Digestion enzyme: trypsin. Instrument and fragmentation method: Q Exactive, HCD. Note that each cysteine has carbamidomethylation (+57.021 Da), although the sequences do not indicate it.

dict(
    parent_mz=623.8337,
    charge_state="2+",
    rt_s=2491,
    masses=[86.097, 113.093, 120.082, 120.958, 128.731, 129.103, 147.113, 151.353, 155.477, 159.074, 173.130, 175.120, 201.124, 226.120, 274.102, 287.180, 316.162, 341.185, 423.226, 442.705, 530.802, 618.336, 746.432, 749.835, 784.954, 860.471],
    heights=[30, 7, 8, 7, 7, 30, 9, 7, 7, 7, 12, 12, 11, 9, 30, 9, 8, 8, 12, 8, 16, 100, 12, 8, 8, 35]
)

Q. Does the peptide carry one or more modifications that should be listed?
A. Negative.

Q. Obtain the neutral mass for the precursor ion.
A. M = (m/z − 1.00728) × 2 = 1245.653 Da.

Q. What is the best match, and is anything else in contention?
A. ADSINKPFAQR [firm, 99%]

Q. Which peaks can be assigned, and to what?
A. y5 = 618.34, y7 = 860.47, b3 = 274.10, L/I immonium = 86.10, y9^2 = 530.80, y1 = 175.12, y6 = 746.43, int. SI-28 = 173.13, int. SI = 201.12, F immonium = 120.08, a2 = 159.07

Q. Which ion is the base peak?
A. m/z 618.336 represents y5, namely the last 5 residues (PFAQR), charge 1+.

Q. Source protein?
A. Sphingomyelin phosphodiesterase 4 (Smpd4, Q6ZPR5), residues 18 to 28.

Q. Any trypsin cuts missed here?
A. No site was missed.